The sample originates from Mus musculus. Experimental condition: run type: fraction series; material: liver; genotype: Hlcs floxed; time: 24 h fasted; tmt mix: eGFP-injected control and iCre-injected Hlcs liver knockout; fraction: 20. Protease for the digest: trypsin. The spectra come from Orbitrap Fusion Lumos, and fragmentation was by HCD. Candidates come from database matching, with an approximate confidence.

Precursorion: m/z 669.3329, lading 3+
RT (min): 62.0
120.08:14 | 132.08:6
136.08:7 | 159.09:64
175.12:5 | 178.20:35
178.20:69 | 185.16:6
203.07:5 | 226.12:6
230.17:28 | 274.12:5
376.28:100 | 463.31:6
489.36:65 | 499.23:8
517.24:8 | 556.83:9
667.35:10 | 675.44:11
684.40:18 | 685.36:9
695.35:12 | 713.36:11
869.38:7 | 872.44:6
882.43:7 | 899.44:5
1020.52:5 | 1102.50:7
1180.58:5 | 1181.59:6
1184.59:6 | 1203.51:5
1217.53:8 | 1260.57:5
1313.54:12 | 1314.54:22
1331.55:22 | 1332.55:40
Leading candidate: EGSSRPVWSDDDWLK(tmt) (prob. 99%)
Theoretical neutral mass: 2004.9744 Da | Precursor mass error: +1.2 ppm | Bond coverage: 7 of 14 | Protein: Peptidyl-prolyl cis-trans isomerase E (Ppie, Q9QZH3) | Location: 89-103 | Organism: Mus musculus | Stretches of unproven order: E1-R5, P6-V7
Assigned peaks: y1 at 376.28 | y2 at 489.36 | y3 at 675.44 | y6 at 1020.52 | b5 at 517.24 | b7 at 713.36 | b8 at 899.44 | b12 at 1331.55 | b5-H2O at 499.23 | b7-H2O at 695.35 | b12-H2O at 1313.54 | a7 at 685.36 | int(SD) at 203.07 | int(WS) at 274.12 | immonium W at 159.09 | intact tag at 230.17